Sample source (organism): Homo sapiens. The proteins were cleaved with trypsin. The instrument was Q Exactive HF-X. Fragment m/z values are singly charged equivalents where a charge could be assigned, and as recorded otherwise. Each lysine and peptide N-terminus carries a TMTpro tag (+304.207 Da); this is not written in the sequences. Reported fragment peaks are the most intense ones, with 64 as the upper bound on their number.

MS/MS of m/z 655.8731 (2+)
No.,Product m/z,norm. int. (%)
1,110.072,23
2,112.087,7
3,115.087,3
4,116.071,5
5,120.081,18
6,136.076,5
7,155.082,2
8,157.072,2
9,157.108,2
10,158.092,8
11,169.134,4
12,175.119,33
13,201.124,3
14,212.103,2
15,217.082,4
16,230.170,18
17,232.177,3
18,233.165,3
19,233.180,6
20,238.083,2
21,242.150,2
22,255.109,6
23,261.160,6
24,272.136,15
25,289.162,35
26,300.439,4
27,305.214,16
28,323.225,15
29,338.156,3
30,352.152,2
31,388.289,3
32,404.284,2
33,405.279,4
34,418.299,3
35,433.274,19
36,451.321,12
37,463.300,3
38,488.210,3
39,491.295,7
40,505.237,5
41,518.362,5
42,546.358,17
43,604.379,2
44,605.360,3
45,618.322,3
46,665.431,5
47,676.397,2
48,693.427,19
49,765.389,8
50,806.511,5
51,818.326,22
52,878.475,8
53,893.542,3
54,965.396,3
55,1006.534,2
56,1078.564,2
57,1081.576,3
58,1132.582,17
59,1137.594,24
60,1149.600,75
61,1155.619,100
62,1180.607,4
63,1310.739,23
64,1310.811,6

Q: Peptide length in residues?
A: Number of residues: 8.

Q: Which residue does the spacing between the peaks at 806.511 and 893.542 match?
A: gap=87.031; residue=serine (S); residue mass=87.032

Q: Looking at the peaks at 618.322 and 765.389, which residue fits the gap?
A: Gap 147.067: phenylalanine (F), residue mass 147.068.

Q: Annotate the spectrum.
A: {"175.12": "y1", "289.16": "y2", "505.24": "y4", "618.32": "y5", "765.39": "y6", "878.48": "y7", "433.27": "b1", "546.36": "b2", "693.43": "b3", "806.51": "b4", "893.54": "b5", "157.11": "y1-H2O", "158.09": "y1-NH3", "272.14": "y2-NH3", "488.21": "y4-NH3", "676.40": "b3-NH3", "405.28": "a1", "518.36": "a2", "665.43": "a3", "1310.74": "precursor", "112.09": "Imm-R-NH3", "120.08": "Imm-F", "305.21": "cleaved tag"}

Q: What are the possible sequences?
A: QLFLSENR
How sure: 99%

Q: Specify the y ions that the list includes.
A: y1, y2, y4, y5, y6 and y7.